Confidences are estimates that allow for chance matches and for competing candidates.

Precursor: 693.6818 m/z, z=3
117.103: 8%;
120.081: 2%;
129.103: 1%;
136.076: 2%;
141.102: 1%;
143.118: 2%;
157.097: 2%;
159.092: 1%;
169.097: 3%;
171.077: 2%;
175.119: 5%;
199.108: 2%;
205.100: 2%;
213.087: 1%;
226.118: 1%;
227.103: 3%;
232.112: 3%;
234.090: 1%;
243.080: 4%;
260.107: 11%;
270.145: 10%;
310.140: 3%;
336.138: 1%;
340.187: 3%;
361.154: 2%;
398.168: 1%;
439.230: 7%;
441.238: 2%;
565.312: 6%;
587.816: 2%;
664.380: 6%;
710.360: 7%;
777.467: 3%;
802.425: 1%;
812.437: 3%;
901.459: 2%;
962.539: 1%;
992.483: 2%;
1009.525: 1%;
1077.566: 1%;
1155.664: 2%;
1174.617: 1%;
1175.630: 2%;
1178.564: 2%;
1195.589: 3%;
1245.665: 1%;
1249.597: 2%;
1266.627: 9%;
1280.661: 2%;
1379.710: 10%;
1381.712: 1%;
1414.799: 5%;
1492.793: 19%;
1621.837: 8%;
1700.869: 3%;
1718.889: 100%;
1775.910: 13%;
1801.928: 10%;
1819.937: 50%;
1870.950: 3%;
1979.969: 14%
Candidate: VC(+57.02)TPELIAWALDRDTYR - 0.99
Mods: carbamidomethylation on C2; Chemical formula: C92H143N25O28S; Calculated monoisotopic mass: 2078.0255 Da; Intensity explained: 73%; Backbone bonds with an ion: 11 of 16; From protein: Protein kinase A regulatory subunit (Tb11.02.2210, Q385V6); Residues: 324-340; Residues the ladder does not order: W9-D12, R13-D14, T15-Y16
Peak identities:
  175.119 y1
  439.230 y3
  710.360 y5
  1195.589 y9
  1266.627 y10
  1379.710 y11
  1492.793 y12
  1621.837 y13
  1718.889 y14
  1819.937 y15
  1979.969 y16
  260.107 b2
  361.154 b3
  992.483 y8-NH3
  1178.564 y9-NH3
  1249.597 y10-NH3
  1700.869 y14-H2O
  1801.928 y15-H2O
  901.459 y15-H2O 2+
  232.112 a2
  199.108 int. TP
  227.103 int. PE
  340.187 int. PEL
  441.238 int. TPEL
  136.076 imm(Y)
  159.092 imm(W)

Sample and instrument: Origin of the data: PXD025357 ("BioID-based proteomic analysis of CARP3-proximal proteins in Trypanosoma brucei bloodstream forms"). Source organism: Trypanosoma brucei. Sample details: material: cells; time: bloodstream form. Digestion was done with trypsin. Instrument: Q Exactive. The software merged each recognised isotope cluster into one peak at charge 1.